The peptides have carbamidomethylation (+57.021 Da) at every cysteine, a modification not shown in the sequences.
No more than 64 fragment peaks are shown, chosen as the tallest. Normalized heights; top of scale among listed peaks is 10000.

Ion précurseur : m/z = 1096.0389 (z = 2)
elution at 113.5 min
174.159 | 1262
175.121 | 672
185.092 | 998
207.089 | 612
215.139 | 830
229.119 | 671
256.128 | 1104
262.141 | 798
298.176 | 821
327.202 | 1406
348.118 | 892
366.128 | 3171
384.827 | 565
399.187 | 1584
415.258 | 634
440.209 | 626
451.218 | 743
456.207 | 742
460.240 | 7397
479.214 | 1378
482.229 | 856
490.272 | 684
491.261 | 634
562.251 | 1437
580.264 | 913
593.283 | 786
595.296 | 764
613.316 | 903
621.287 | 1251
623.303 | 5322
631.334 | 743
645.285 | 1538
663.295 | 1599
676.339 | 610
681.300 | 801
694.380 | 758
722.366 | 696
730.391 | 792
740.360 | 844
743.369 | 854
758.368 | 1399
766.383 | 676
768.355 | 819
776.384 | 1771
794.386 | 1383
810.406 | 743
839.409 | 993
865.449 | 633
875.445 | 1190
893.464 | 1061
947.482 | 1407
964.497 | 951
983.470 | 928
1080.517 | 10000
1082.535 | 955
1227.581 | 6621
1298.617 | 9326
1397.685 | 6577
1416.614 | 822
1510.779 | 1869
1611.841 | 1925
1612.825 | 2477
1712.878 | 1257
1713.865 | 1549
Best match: YSDLTTLVAFPSSSVYPTKD, firm
PTMs: none
Matched intensity: 72%
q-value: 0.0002
Observed mass: 2190.063 Da
Specificity: one end was not made by the enzyme
Order taken from the database: Y1-D3, P17-T18, K19-D20
Annotated peaks:
174.159 | 1262 <?>
175.121 | 672 <?>
185.092 | 998 <internal-PS>
207.089 | 612 <?>
215.139 | 830 <internal-LT>
229.119 | 671 <internal-DL>
256.128 | 1104 <?>
262.141 | 798 <y2+>
298.176 | 821 <?>
327.202 | 1406 <internal-PTK>
348.118 | 892 <b3-H2O+>
366.128 | 3171 <b3+>
384.827 | 565 <?>
399.187 | 1584 <?>
415.258 | 634 <internal-TTLV>
440.209 | 626 <?>
451.218 | 743 <a4+>
456.207 | 742 <?>
460.240 | 7397 <y4+>
479.214 | 1378 <b4+>
482.229 | 856 <?>
490.272 | 684 <?>
491.261 | 634 <?>
562.251 | 1437 <b5-H2O+>
580.264 | 913 <b5+>
593.283 | 786 <?>
595.296 | 764 <?>
613.316 | 903 <?>
621.287 | 1251 <internal-PSSSVY>
623.303 | 5322 <y5+>
631.334 | 743 <?>
645.285 | 1538 <?>
663.295 | 1599 <b6-H2O+>
676.339 | 610 <?>
681.300 | 801 <b6+>
694.380 | 758 <?>
722.366 | 696 <y6+>
730.391 | 792 <?>
740.360 | 844 <?>
743.369 | 854 <?>
758.368 | 1399 <?>
766.383 | 676 <?>
768.355 | 819 <?>
776.384 | 1771 <b7-H2O+>
794.386 | 1383 <b7+>
810.406 | 743 <?>
839.409 | 993 <?>
865.449 | 633 <?>
875.445 | 1190 <b8-H2O+>
893.464 | 1061 <b8+>
947.482 | 1407 <?>
964.497 | 951 <b9+>
983.470 | 928 <y9+>
1080.517 | 10000 <y10+>
1082.535 | 955 <?>
1227.581 | 6621 <y11+>
1298.617 | 9326 <y12+>
1397.685 | 6577 <y13+>
1416.614 | 822 <?>
1510.779 | 1869 <y14+>
1611.841 | 1925 <y15+>
1612.825 | 2477 <?>
1712.878 | 1257 <y16+>
1713.865 | 1549 <b16-H2O+>

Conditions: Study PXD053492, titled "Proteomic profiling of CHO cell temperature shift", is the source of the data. Sample: Cricetulus griseus. The sample: strain: CHO-K1 (monoclonal antibody producing); material: cells; medium: SFM-II; treatment: 37 °C (no shift). The peptides result from digestion with trypsin. How were the spectra acquired? On Orbitrap Eclipse, using HCD.